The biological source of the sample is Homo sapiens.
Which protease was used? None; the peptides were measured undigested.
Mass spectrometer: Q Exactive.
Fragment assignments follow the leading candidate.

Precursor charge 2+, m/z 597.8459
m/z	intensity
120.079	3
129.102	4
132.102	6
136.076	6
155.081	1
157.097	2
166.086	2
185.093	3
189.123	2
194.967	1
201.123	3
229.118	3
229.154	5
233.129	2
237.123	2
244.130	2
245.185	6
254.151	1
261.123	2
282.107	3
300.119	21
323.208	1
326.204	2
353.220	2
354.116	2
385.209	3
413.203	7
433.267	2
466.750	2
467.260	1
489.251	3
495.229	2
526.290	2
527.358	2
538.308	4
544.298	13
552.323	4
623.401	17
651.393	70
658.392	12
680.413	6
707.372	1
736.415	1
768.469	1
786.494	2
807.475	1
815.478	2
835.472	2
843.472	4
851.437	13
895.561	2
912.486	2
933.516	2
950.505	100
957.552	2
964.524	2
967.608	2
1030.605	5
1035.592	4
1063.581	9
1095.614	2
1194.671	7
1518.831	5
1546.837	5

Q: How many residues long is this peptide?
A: Number of residues: 11.

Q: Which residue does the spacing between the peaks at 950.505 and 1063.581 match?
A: Spacing 113.076 -> leucine or isoleucine (L/I), residue mass 113.084.

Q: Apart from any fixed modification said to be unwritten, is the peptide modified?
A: The answer is no.

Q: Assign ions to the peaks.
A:
| m/z | ion |
|---|---|
| 132.102 | y1 |
| 157.097 | int(PS-CO) |
| 185.093 | int(PS) |
| 201.123 | int(DL-CO) |
| 229.118 | int(DL) |
| 245.185 | y2 |
| 282.107 | int(PSD-H2O) |
| 300.119 | int(PSD) |
| 413.203 | int(LPSD) |
| 466.750 | b9-H2O++ |
| 526.290 | y5-H2O |
| 538.308 | b5 |
| 544.298 | y5 |
| 552.323 | int(PRNAL) |
| 623.401 | a6 |
| 651.393 | b6 |
| 835.472 | b8 |
| 950.505 | b9 |
| 1035.592 | a10 |
| 1063.581 | b10 |
| 1095.614 | y10 |

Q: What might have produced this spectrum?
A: VPRNALPSDLL
Match confidence: near certain, 99%

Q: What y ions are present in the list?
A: y1, y2, y5 and y10.

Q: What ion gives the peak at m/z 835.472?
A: m/z 835.472 is assigned as b8, that is, the first 8 residues (VPRNALPS), charge 1+.

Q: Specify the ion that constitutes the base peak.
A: The identity of the m/z 950.505 peak is b9: the first 9 residues (VPRNALPSD), charge 1+.